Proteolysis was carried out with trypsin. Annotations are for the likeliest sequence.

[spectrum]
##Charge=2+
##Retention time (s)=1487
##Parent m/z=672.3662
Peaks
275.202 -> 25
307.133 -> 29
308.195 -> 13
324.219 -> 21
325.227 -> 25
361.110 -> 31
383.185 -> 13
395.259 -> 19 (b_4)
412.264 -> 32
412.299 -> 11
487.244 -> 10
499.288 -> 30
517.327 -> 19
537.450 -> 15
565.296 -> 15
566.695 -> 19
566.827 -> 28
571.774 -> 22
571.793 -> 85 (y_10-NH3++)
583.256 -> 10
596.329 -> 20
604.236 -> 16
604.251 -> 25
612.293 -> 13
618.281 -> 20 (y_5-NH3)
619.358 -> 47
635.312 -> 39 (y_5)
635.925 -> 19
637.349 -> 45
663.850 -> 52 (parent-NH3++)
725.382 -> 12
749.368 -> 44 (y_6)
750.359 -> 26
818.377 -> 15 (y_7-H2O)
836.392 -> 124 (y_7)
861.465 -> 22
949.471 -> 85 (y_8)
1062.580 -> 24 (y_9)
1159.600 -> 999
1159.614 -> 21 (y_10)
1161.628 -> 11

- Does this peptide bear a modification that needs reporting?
  Yes, the peptide carries carbamidomethylation on C10.

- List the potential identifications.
  #1 ALPLLSNAEC(+57.02)KK (prob. 99%)

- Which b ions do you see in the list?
  b4.

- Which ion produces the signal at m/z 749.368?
  m/z 749.368 corresponds to y_6, i.e. the last 6 residues (NAECKK), charge 1+.